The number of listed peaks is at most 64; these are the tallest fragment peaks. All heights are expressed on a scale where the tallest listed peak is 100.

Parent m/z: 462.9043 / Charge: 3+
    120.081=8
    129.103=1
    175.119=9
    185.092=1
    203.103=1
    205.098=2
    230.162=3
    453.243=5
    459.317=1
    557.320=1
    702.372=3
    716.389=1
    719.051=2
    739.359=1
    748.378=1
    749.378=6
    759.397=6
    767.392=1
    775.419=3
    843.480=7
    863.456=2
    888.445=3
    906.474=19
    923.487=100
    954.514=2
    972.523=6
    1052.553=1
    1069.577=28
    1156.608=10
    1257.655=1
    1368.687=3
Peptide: ETSPEGTKPERR
Confidence in the match: confident, 99%
Mods: none; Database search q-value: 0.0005; Measured neutral mass: 1385.691 Da; Stretches of unproven order: G6-K8, P9-R11
What each peak is:
175.119,y_1
203.103,a_2
557.320,y_4
843.480,y_7
954.514,y_8-H2O
972.523,y_8
1052.553,y_9-NH3
1069.577,y_9
1156.608,y_10
1257.655,y_11

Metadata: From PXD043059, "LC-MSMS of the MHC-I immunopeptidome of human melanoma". This one is from Homo sapiens. The sample: extract: MHC class I immunoprecipitated peptides. No protease was added before measurement. Instrument: orbitrap.